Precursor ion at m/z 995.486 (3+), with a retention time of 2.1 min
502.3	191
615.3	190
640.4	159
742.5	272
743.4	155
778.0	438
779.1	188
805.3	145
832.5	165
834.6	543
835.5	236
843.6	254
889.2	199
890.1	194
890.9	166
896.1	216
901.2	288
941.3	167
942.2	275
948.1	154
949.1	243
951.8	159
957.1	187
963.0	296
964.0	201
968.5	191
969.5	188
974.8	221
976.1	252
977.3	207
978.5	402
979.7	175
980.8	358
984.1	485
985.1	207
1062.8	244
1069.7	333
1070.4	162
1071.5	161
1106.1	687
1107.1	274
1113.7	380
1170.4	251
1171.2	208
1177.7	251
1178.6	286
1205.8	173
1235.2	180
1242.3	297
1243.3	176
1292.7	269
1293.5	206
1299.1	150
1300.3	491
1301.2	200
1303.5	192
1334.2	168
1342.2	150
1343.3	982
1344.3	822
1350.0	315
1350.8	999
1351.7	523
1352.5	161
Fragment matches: no assignments
Top hit: no peptide assigned
Measured neutral mass: 2983.436 Da

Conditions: Protease for the digest: trypsin. Spectrometer: LTQ Orbitrap Velos. MS2 resolution: low (0.5 m/z tolerance).